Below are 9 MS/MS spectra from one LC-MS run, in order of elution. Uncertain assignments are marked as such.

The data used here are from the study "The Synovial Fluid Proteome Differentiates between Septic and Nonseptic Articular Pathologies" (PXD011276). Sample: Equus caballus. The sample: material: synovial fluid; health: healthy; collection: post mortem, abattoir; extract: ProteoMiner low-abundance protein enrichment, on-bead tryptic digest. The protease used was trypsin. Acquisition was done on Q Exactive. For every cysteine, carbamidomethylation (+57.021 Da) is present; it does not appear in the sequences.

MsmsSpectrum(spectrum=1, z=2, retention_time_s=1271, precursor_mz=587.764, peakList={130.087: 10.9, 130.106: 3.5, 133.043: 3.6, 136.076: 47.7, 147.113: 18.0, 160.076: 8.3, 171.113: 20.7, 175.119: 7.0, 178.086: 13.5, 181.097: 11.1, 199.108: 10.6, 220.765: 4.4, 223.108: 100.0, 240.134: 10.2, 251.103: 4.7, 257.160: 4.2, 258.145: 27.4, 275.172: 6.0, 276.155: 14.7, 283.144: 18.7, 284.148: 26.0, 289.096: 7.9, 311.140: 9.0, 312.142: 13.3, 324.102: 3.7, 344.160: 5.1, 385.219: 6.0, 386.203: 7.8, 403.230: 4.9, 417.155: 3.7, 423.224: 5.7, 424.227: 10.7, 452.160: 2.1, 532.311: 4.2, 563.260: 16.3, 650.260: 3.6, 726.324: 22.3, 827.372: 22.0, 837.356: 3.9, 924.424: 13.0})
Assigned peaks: y1 = 147.113, y2 = 275.172, y3 = 403.230, y4 = 563.260, y5 = 726.324, y6 = 827.372, y7 = 924.424, b2 = 251.103, y1-NH3 = 130.087, y2-H2O = 257.160, y2-NH3 = 258.145, y3-H2O = 385.219, y3-NH3 = 386.203, a2 = 223.108, internal PT-CO = 171.113, internal PT-H2O = 181.097, internal PT = 199.108, internal CQ = 289.096, internal YC = 324.102, internal CQQ = 417.155, internal YCQ = 452.160, internal PTYCQ = 650.260, imm. C(cam) = 133.043, imm. Y = 136.076
Putative peptide: SYPTYCQQK
Match confidence: confident
Not ruled out: none found

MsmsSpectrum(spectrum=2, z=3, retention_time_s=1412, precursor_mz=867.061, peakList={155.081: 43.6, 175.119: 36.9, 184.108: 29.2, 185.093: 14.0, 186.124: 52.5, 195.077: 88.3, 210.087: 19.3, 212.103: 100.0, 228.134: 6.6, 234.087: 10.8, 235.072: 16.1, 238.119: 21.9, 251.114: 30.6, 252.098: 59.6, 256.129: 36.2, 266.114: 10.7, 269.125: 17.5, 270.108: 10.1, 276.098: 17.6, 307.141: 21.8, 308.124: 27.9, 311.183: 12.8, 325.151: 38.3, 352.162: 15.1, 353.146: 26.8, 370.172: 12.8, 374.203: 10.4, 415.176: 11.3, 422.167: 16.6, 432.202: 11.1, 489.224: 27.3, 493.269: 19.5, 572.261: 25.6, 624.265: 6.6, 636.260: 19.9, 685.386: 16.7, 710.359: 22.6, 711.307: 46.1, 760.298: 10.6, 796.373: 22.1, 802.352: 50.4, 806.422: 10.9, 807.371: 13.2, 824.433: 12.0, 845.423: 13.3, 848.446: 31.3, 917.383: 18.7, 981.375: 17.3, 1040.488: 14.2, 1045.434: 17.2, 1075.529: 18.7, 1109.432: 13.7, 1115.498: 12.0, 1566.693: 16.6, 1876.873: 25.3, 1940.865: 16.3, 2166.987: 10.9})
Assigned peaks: y1 = 175.119, y3 = 432.202, y4 = 489.224, y5 = 636.260, y8 = 981.375, y9 = 1109.432, y18 = 1940.865, y21++ = 1115.498, b2 = 212.103, b3 = 269.125, b4 = 370.172, y3-NH3 = 415.176, y5-CH4SO = 572.261, y7-CH4SO = 802.352, y8-CH4SO = 917.383, y9-CH4SO = 1045.434, y11-H2O++ = 624.265, y15-CH4SO = 1566.693, y18-CH4SO = 1876.873, b2-NH3 = 195.077, b3-H2O = 251.114, b3-NH3 = 252.098, b4-H2O = 352.162, b4-NH3 = 353.146, a2 = 184.108, internal PG = 155.081, internal VQ = 228.134, internal PGT-H2O = 238.119, internal PGT = 256.129, internal PGR = 311.183
Putative peptide: NPGTSTTPGRPNPGGVQDTEM(ox)GPCR
Match confidence: probable
Not ruled out: none found

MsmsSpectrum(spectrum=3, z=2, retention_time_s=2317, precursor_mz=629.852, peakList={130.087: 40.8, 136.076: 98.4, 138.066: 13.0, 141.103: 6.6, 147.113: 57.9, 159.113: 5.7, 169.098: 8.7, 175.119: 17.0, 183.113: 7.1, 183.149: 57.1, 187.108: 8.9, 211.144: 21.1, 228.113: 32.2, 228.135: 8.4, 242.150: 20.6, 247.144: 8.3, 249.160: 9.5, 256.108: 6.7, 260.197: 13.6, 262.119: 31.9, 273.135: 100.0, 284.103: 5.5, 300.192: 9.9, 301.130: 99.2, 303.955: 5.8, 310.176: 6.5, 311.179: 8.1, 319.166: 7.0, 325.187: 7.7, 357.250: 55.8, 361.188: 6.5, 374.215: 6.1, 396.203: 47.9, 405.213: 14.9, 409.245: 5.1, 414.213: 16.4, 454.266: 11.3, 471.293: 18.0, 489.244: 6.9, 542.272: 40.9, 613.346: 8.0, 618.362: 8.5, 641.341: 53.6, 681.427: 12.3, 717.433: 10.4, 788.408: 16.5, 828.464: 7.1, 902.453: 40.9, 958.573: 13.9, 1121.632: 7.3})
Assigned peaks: y1 = 147.113, y2 = 260.197, y3 = 357.250, y4 = 471.293, y5 = 618.362, y6 = 717.433, y8 = 958.573, y9 = 1121.632, b2 = 301.130, b3 = 414.213, b4 = 542.272, b5 = 641.341, b6 = 788.408, b7 = 902.453, y1-NH3 = 130.087, y4-NH3 = 454.266, y7-NH3 = 828.464, b3-H2O = 396.203, a2 = 273.135, a5 = 613.346, internal PI-CO = 183.149, internal PI = 211.144, internal QV = 228.135, internal LQ = 242.150, internal VF = 247.144, internal FN = 262.119, internal NPI = 325.187, internal VFN = 361.188, internal YLQ = 405.213, internal QVFN = 489.244, imm. Y = 136.076
Putative peptide: HYLQVFNPIK
Match confidence: confident
Not ruled out: none found

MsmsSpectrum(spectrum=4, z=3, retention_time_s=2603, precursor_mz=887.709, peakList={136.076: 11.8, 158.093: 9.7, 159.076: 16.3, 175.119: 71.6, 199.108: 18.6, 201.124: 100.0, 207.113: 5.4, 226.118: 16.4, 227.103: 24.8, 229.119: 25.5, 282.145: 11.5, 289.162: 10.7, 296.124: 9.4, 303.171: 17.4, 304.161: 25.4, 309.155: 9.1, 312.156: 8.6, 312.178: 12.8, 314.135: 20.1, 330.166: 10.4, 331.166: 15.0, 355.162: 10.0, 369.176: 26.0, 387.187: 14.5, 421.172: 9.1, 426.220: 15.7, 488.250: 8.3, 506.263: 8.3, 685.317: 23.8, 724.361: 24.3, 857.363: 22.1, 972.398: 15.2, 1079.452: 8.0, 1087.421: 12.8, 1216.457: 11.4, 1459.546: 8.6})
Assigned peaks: y1 = 175.119, y2 = 312.178, y3 = 426.220, y5 = 685.317, y7 = 857.363, y8 = 972.398, y9 = 1087.421, y10 = 1216.457, y12 = 1459.546, b2 = 229.119, b3 = 330.166, b4 = 387.187, y1-NH3 = 158.093, b3-H2O = 312.156, b4-H2O = 369.176, a2 = 201.124, internal TG = 159.076, internal PE-CO = 199.108, internal PE = 227.103, internal PES-H2O = 296.124, internal PES = 314.135
Putative peptide: DLTGFPESLNQNEEDDGDCVNHR
Match confidence: confident
Not ruled out: none found

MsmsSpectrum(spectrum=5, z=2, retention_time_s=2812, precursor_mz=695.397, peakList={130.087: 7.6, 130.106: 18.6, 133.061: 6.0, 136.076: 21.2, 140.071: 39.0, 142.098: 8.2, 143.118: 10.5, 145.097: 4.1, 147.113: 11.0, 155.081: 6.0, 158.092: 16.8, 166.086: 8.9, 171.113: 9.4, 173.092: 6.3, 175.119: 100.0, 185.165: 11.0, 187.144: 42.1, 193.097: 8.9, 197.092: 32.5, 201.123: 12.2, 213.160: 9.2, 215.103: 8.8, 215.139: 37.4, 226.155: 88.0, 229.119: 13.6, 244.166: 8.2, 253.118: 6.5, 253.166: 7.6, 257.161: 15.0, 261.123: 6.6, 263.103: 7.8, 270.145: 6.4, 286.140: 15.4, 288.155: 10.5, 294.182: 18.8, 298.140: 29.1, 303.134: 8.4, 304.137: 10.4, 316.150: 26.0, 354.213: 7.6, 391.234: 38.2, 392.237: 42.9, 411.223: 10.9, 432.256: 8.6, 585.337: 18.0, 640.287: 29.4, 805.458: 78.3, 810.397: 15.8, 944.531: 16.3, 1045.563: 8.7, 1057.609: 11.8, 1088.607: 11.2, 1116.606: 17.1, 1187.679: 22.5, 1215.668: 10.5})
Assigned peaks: y1 = 175.119, y7 = 805.458, b2 = 201.123, b3 = 316.150, b5 = 585.337, b10 = 1116.606, b11 = 1215.668, y1-NH3 = 158.092, y2-NH3 = 257.161, y3-NH3 = 354.213, y8-NH3 = 944.531, y9-NH3 = 1057.609, b3-H2O = 298.140, b4-H2O = 411.223, a3 = 288.155, a10 = 1088.607, a11 = 1187.679, imm. Y = 136.076
Putative peptide: VTDLRYGTIPVR
Match confidence: probable
Not ruled out: none found

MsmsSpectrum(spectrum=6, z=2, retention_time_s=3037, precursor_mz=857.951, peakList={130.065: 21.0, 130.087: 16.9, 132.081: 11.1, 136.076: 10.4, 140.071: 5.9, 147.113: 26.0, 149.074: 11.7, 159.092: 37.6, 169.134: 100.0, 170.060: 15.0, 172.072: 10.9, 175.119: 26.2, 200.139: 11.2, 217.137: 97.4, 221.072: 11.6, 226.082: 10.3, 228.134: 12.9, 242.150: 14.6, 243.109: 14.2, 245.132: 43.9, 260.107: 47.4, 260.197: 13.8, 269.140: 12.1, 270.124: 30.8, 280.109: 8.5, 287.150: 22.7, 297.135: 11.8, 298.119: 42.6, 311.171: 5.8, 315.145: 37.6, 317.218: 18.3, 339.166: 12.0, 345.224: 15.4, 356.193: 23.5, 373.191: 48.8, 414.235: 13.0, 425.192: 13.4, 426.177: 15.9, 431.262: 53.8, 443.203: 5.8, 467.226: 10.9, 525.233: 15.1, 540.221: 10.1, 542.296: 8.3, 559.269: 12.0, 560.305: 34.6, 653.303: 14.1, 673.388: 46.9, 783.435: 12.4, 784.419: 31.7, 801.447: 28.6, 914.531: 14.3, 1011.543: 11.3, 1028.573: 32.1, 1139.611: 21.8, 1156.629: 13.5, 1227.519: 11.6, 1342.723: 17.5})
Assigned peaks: y1 = 147.113, y2 = 260.197, y3 = 317.218, y4 = 431.262, y5 = 560.305, y6 = 673.388, y7 = 801.447, y8 = 914.531, y9 = 1028.573, y10 = 1156.629, y11 = 1342.723, b2 = 245.132, b3 = 373.191, b4 = 559.269, y1-NH3 = 130.087, y4-NH3 = 414.235, y5-H2O = 542.296, y7-H2O = 783.435, y7-NH3 = 784.419, y9-NH3 = 1011.543, y10-NH3 = 1139.611, a2 = 217.137, internal NG = 172.072, internal NI-CO = 200.139, internal NI = 228.134, internal IQ = 242.150, internal QN = 243.109, internal MQ = 260.107, internal QW-CO = 287.150, internal QW = 315.145, internal QNI = 356.193, internal QWQ = 443.203, imm. W = 159.092
Putative peptide: IMQWQNIQLENGLK
Match confidence: confident
Not ruled out: none found

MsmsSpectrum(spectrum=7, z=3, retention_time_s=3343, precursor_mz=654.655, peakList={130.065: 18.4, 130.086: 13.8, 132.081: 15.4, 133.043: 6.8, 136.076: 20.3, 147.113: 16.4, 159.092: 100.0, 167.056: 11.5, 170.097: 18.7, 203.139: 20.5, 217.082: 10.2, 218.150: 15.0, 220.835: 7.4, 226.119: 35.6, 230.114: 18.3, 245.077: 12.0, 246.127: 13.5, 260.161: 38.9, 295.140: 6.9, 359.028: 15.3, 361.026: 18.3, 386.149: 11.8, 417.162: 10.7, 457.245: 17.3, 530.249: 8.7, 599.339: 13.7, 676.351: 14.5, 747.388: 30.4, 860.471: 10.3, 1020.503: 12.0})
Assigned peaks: y1 = 147.113, y2 = 218.150, y6 = 676.351, y7 = 747.388, y8 = 860.471, y9 = 1020.503, y1-NH3 = 130.086, internal PQC = 386.149, internal ATDE = 417.162, imm. C(cam) = 133.043, imm. W = 159.092
Putative peptide: GMWTQLPQCIATDELAK
Match confidence: probable
Not ruled out: none found

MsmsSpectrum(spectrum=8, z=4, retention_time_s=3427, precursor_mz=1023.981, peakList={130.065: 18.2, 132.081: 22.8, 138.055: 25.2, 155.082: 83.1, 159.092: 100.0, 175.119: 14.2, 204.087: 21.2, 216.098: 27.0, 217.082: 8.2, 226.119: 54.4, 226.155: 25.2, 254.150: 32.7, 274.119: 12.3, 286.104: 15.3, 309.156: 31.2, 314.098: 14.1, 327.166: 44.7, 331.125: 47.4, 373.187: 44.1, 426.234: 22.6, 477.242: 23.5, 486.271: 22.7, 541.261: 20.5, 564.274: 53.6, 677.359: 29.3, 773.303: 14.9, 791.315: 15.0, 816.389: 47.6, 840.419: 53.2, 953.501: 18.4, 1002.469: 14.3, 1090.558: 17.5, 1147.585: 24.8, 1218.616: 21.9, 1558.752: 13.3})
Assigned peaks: y1 = 175.119, y5 = 477.242, y6 = 564.274, y7 = 677.359, y8 = 840.419, y9 = 953.501, y10 = 1090.558, y11 = 1147.585, y12 = 1218.616, b2 = 217.082, b9 = 791.315, y16-CH4SO = 1558.752, b3-H2O = 286.104, b9-H2O = 773.303, internal GGT = 216.098, internal PGV = 254.150, internal PTQ-H2O = 309.156, internal PTQ = 327.166, internal SQD = 331.125, internal PQF = 373.187, internal VPTQ = 426.234, internal PQFI = 486.271, internal PTQVD = 541.261, imm. W = 159.092
Putative peptide: DTSSGGTGQPQFISQDWPGVPTQVDAAM(ox)AGHIYISGSASR
Match confidence: probable
Not ruled out: none found

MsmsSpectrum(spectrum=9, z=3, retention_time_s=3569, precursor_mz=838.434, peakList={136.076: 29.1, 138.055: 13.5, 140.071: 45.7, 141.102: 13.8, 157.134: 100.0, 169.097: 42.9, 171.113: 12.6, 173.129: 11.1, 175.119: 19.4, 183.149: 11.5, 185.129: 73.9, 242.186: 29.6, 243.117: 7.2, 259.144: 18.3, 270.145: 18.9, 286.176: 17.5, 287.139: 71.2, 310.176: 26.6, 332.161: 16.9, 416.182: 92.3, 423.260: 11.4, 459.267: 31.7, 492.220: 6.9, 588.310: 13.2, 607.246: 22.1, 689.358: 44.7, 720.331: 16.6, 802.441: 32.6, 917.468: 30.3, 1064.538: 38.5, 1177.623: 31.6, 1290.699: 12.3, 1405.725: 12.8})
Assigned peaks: -
Putative peptide: unidentified